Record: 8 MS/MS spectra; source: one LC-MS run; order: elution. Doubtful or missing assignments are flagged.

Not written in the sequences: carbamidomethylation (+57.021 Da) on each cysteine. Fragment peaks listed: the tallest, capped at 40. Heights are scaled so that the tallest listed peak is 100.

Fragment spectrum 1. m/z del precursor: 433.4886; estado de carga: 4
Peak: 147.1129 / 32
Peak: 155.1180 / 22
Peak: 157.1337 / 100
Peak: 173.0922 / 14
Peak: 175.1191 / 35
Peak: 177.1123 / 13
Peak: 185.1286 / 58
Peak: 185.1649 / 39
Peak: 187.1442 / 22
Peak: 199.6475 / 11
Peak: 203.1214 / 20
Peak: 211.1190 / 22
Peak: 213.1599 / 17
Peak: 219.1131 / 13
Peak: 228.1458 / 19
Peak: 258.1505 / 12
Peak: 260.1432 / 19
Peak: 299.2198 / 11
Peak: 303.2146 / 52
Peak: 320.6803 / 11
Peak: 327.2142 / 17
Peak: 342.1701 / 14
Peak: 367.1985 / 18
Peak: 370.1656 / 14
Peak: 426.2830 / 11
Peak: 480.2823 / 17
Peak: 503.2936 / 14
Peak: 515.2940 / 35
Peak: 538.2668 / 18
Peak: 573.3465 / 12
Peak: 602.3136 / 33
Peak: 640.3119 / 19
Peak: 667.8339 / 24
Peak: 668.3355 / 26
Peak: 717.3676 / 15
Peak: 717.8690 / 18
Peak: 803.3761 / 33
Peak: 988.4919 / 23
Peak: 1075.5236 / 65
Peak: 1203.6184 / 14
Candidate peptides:
1. LALVMKSGKYCLGYK | 0.99
Explained peaks:
y1	147.1129
a2	157.1337
b2	185.1286
int. LV-CO	185.1649
int. LV	213.1599
int. MK	260.1432
y3	367.1985
y4	480.2823
y9++	538.2668
y10++	602.3136
y5	640.3119
y11++	667.8339
y11++ isotope	668.3355
y12++	717.3676
y12++ isotope	717.8690
y6	803.3761
y8	988.4919
y9	1075.5236
y10	1203.6184

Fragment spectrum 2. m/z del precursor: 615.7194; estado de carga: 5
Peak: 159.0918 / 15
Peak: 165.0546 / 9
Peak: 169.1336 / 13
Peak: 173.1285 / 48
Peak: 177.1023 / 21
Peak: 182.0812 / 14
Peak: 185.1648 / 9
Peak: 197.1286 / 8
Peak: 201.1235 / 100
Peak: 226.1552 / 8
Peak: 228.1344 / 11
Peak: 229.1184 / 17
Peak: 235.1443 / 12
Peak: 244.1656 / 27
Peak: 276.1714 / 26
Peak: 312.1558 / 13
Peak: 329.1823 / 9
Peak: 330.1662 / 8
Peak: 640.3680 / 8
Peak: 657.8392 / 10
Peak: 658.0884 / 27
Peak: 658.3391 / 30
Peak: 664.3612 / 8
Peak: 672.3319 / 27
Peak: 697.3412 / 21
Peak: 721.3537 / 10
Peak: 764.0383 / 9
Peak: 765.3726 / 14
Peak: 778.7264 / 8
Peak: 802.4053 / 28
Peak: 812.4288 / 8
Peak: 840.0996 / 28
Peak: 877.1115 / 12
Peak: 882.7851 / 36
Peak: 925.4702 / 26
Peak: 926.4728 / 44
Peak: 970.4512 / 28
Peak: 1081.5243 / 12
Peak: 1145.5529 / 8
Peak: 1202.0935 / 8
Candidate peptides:
1. DITVQIAYARIEGDRVVCAAYSHELPK | 0.90
Explained peaks:
a2	201.1235
y2-H2O	226.1552
b2	229.1184
y2	244.1656
b3-H2O	312.1558
int. TVQ	329.1823
b3	330.1662
y20+++	778.7264
y21+++	802.4053
y22+++	840.0996
y23+++	882.7851
y8-H2O	926.4728

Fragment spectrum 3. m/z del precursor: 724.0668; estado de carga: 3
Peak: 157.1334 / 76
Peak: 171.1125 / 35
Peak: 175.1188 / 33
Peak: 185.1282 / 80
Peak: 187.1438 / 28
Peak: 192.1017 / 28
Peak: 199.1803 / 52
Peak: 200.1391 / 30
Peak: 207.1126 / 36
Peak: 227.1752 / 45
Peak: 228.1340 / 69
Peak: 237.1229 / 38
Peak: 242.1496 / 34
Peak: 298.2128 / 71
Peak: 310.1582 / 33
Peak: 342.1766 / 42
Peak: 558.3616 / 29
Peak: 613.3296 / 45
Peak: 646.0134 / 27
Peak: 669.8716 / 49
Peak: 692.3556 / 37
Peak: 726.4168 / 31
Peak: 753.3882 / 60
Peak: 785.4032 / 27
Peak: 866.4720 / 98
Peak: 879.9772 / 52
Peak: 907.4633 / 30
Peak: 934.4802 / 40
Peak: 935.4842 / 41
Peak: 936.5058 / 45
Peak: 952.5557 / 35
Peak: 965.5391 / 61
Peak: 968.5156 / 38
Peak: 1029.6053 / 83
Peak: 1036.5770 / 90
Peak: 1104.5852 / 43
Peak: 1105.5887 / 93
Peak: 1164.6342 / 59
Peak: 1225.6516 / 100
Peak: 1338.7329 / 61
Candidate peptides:
1. YTINNLLLGSEGGIHLNITK | 0.60
Explained peaks:
a2	237.1229
y12++	613.3296
y13++	669.8716
y14++	726.4168
y9	952.5557
y12	1225.6516
y13	1338.7329

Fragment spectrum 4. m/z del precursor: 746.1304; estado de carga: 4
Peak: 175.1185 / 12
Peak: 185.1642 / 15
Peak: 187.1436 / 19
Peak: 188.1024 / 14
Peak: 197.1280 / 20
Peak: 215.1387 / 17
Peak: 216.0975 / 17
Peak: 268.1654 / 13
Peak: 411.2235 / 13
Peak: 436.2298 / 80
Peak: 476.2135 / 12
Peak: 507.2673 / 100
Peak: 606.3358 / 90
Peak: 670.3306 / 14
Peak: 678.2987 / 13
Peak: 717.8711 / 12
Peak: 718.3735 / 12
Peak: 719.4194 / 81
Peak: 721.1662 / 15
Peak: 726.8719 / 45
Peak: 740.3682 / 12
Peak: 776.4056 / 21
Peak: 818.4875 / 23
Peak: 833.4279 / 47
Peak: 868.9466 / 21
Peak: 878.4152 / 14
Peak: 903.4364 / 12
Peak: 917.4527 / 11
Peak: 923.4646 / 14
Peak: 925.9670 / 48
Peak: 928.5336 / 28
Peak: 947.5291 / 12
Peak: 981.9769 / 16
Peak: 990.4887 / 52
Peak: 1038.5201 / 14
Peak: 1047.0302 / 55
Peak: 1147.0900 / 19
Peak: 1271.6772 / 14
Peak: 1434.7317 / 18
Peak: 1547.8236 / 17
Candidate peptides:
1. ITAFVPRDGSLNYIEENDEVLVAGFGR | 0.90
Explained peaks:
y1	175.1185
a2	187.1436
b2-H2O	197.1280
b2	215.1387
b3-H2O	268.1654
y4	436.2298
y5	507.2673
y6	606.3358
b13++	717.8711
b13++ isotope	718.3735
y7	719.4194
y8	818.4875
y9	947.5291
b12	1271.6772
b13	1434.7317
b14	1547.8236

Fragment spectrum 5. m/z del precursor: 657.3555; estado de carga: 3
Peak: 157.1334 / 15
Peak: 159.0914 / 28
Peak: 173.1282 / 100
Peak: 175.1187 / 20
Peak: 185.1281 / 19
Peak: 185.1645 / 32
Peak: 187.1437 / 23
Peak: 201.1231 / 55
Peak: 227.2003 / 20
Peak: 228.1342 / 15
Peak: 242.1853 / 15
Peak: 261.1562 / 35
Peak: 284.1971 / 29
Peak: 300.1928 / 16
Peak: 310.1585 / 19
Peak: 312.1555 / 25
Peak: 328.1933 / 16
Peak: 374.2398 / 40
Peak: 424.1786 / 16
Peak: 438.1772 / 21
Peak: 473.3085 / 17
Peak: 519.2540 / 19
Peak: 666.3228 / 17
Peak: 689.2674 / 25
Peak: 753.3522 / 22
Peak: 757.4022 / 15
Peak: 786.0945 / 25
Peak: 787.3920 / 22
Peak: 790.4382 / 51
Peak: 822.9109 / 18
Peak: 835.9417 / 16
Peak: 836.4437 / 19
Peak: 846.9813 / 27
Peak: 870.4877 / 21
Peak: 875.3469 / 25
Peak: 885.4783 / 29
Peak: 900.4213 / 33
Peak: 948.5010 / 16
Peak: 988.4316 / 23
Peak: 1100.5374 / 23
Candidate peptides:
1. SIVIDTLKTVFSFGSNNK | 0.90
Explained peaks:
a2	173.1282
b2	201.1231
y2	261.1562
b3	300.1928
y5	519.2540
y6	666.3228
y7	753.3522
y15++	835.9417
y15++ isotope	836.4437
y16++	885.4783
y8	900.4213
y10	1100.5374

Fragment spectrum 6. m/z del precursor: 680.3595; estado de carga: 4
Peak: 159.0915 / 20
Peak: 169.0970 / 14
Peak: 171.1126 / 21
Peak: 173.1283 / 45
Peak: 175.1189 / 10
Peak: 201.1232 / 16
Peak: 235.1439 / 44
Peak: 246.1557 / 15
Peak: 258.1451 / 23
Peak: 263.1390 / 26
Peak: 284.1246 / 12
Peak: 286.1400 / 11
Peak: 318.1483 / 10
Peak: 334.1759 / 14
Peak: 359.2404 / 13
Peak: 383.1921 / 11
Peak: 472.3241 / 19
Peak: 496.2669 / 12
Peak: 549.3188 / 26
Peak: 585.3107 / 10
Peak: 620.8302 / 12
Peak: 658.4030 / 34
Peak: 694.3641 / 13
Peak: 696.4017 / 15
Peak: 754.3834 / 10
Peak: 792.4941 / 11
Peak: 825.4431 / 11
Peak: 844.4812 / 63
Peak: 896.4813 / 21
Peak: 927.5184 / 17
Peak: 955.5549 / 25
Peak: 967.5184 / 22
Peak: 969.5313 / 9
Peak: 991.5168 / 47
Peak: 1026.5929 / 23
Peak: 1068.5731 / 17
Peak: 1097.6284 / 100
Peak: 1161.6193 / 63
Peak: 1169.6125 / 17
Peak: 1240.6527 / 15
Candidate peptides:
1. GIDPAVLKSYTWFATTAAEHLGIEK | 0.90
Explained peaks:
Imm-W	159.0915
b2	171.1126
a3	258.1451
int. DPA	284.1246
b3	286.1400
b4	383.1921
y11++	585.3107
y12++	620.8302
y13++	694.3641
y6	696.4017
y7	825.4431
y8	896.4813
y9	967.5184
y10	1068.5731
y11	1169.6125
y12	1240.6527

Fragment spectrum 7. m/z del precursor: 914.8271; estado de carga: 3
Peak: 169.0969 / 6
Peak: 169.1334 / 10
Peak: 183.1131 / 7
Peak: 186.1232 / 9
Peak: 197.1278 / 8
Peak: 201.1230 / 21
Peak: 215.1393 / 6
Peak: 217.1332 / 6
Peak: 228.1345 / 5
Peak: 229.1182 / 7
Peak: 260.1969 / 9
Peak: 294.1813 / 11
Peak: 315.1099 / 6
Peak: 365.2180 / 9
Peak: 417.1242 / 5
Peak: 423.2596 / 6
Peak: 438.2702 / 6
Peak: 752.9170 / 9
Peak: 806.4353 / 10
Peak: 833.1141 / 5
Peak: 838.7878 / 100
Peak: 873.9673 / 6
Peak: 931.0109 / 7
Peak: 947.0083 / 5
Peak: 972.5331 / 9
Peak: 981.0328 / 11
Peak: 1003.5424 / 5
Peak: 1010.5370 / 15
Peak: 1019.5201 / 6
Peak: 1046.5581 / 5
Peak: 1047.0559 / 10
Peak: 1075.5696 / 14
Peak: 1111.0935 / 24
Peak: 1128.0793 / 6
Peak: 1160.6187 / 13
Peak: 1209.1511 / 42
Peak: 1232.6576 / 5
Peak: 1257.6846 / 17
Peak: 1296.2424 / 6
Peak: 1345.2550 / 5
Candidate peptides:
1. DLPPVAGSIIWARQIDNQLTMYLK | 0.90
Explained peaks:
int. PV-CO	169.1334
int. PV	197.1278
a2	201.1230
int. LT	215.1393
int. VAG	228.1345
b2	229.1182
y2	260.1969
int. PPV	294.1813
int. PPVA	365.2180
y3	423.2596
b14++	752.9170
y21+++	806.4353
y22+++	838.7878
y15++	947.0083
y16++	1003.5424
y8	1010.5370
y17++	1047.0559
y18++	1075.5696
y19++	1111.0935
b21++	1160.6187
y21++	1209.1511
y22++	1257.6846

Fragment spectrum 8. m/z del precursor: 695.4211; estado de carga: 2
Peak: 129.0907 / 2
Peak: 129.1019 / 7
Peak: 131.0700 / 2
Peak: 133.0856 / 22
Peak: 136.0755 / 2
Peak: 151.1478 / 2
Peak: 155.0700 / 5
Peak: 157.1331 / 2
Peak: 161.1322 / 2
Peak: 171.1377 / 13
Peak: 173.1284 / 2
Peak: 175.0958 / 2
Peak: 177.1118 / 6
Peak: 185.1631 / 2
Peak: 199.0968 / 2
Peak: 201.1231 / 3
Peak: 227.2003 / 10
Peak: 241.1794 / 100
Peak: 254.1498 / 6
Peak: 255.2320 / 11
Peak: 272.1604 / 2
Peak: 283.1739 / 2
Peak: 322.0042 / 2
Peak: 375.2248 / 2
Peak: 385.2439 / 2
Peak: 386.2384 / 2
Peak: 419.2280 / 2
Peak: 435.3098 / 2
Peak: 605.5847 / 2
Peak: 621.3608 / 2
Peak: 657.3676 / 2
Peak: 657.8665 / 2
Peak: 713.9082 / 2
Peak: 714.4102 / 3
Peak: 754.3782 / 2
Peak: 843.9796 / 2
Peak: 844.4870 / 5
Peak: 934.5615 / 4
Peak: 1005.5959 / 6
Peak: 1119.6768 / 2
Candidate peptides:
1. ASLLASIIFVLDK | 0.90
Explained peaks:
y1-H2O	129.1019
b3-H2O	254.1498
b3	272.1604
y3	375.2248
b4	385.2439
y5	621.3608
y8	934.5615
y9	1005.5959

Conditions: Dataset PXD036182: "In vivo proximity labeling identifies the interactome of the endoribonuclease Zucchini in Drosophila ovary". Taxonomy: Drosophila melanogaster. Sample details: material: ovary; genotype: transgenic Zucchini-TurboID; treatment: bait: Zucchini-TurboID; extract: streptavidin-enriched biotinylated peptides. Digestion enzyme: trypsin. Acquisition: HCD on Orbitrap Eclipse.